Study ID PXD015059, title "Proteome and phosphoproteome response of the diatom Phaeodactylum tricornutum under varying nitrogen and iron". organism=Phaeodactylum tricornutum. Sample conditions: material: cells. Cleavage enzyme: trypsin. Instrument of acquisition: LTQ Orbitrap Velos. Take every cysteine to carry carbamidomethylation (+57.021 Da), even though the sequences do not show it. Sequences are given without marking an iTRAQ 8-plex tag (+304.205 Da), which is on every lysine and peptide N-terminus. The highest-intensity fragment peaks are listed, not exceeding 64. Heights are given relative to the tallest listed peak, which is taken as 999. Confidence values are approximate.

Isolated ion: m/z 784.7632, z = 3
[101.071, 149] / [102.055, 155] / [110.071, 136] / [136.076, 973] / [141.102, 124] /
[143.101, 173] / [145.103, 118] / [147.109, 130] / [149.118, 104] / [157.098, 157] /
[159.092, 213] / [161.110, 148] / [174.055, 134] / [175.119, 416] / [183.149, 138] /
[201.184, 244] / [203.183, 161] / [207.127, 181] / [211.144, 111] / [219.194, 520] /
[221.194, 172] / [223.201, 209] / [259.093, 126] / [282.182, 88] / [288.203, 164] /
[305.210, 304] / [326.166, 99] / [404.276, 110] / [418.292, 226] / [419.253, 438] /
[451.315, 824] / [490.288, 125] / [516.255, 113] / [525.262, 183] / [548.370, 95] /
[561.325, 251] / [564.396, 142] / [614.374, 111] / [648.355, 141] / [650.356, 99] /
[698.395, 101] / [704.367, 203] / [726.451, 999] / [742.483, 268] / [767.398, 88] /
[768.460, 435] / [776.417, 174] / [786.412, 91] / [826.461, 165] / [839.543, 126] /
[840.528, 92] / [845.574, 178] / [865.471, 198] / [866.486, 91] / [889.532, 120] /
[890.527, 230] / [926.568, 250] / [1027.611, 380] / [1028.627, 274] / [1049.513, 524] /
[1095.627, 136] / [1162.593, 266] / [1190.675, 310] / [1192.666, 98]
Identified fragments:
m/z 175.119: y1+
m/z 288.203: y2+
m/z 726.451: y6+
m/z 839.543: y7+
m/z 926.568: y8+
m/z 1027.611: y9+
m/z 1190.675: y10+
m/z 419.253: b1+
m/z 490.288: b2+
m/z 561.325: b3+
m/z 648.355: b4+
m/z 776.417: b5+
m/z 1049.513: b8+
m/z 1162.593: b9+
m/z 101.071: Imm-Q
m/z 102.055: Imm-E
m/z 136.076: Imm-Y
m/z 305.210: tag ion
Candidate: NAASQTDGLYTSLPIVELR - confident
Calculated monoisotopic mass: 2351.2639 Da; Share of listed intensity explained: 43%; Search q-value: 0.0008; Source protein: F-box domain-containing protein (PHATRDRAFT_46246, B7G0K5); Protein positions: 816-834; Species: Phaeodactylum tricornutum; Neutral mass: 2351.268 Da